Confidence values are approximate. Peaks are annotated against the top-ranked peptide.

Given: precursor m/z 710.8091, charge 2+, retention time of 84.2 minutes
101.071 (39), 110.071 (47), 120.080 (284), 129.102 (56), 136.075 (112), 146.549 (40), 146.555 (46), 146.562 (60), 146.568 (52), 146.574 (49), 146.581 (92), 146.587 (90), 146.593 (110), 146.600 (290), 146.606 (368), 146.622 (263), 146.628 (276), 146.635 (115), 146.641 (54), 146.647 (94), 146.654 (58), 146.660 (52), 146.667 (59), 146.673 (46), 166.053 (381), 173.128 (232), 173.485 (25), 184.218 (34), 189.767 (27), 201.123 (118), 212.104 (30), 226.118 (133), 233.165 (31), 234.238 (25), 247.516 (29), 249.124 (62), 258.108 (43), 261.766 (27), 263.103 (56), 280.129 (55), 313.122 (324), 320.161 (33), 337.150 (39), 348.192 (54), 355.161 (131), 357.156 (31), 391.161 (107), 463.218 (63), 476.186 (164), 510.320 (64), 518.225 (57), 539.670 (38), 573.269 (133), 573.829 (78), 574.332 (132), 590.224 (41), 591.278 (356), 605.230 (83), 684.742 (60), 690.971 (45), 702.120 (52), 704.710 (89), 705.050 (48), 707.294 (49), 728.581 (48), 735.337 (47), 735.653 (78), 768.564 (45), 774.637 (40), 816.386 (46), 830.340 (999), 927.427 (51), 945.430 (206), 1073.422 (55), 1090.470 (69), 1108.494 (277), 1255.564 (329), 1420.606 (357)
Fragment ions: y1 166.053, y2 313.122, y3 476.186, y4 605.230, y6 830.340, y8 1073.422, b2 201.123, b3 348.192, b4 463.218, b5 591.278, b7 816.386, b8 945.430, b9 1108.494, b10 1255.564, y2-CH4SO 249.124, b5-H2O 573.269, b8-H2O 927.427, a2 173.128, precursor 1420.606, internal-QP 226.118, internal-QE 258.108, internal-FD 263.103, internal-PQE-H2O 337.150, internal-PQE 355.161, internal-FDQ 391.161, internal-PQEY 518.225, Q immonium 101.071, F immonium 120.080, Y immonium 136.075
Peptide: TVFDQPQEYFM[Oxidation] (99%)
Formula: C65H89N13O21S
Theoretical neutral mass: 1419.6017 Da
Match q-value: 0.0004
From protein: DnaJ homolog subfamily A member 3, mitochondrial (DNAJA3, Q96EY1)
Taxon: Homo sapiens
Residues whose order the peaks leave open: T1-V2, P6-Q7

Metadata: The sample was obtained from Homo sapiens. The peptides went into the measurement without being digested by a protease. The instrument in this experiment was Orbitrap Fusion.